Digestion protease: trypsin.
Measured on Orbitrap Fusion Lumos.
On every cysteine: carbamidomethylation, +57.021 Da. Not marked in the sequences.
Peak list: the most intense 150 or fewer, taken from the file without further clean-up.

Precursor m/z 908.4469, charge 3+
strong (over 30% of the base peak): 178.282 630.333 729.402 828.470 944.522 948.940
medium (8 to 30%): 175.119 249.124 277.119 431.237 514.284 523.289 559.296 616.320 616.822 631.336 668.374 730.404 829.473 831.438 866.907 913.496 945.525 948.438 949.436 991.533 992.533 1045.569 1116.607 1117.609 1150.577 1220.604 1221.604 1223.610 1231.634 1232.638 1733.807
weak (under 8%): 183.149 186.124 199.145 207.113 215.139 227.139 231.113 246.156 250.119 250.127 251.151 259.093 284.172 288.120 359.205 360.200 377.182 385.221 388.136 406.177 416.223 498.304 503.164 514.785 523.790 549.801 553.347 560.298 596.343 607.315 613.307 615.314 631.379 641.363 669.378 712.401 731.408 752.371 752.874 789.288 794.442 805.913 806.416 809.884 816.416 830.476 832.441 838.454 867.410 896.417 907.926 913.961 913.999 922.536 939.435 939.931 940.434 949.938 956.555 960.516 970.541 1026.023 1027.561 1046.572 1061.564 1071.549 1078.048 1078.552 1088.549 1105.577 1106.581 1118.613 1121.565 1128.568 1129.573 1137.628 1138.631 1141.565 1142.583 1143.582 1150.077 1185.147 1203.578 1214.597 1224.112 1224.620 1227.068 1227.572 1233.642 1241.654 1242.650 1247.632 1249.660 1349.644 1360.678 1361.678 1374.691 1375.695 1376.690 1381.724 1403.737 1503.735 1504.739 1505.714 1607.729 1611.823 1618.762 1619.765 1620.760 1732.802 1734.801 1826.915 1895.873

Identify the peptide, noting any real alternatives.
1) VTPRIDYLTADEEDNYVVAQANAR | firm, 99%

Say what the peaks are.
175.119 = y1+; 199.145 = VV internal; 215.139 = LT internal; 246.156 = y2+; 259.093 = EE internal; 288.120 = TAD internal; 360.200 = y3+; 377.182 = NYV internal; 385.221 = RID internal; 431.237 = y4+; 559.296 = y5+; 560.298 = y5+ isotope; 613.307 = y6-NH3+; 630.333 = y6+; 631.336 = y6+ isotope; 729.402 = y7+; 730.404 = y7+ isotope; 731.408 = y7+ 2nd isotope; 752.371 = b13++; 752.874 = b13++ isotope; 809.884 = b14++; 828.470 = y8+; 829.473 = y8+ isotope; 830.476 = y8+ 2nd isotope; 866.907 = b15++; 867.410 = b15++ isotope; 939.435 = b16-H2O++; 939.931 = b16-H2O++ isotope; 940.434 = b16-H2O++ 2nd isotope; 948.438 = b16++; 948.940 = b16++ isotope; 949.436 = b16++ 2nd isotope; 949.938 = b16++ 3rd isotope; 991.533 = y9+; 992.533 = y9+ isotope; 1088.549 = y10-NH3+; 1105.577 = y10+; 1106.581 = y10+ isotope; 1203.578 = y11-NH3+; 1220.604 = y11+; 1221.604 = y11+ isotope; 1349.644 = y12+; 1374.691 = b12+; 1375.695 = b12+ isotope; 1376.690 = b12+ 2nd isotope; 1503.735 = b13+; 1504.739 = b13+ isotope; 1618.762 = b14+; 1619.765 = b14+ isotope; 1620.760 = b14+ 2nd isotope; 1732.802 = b15+; 1733.807 = b15+ isotope; 1734.801 = b15+ 2nd isotope; 1895.873 = b16+

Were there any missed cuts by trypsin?
The peptide has 1, after R4.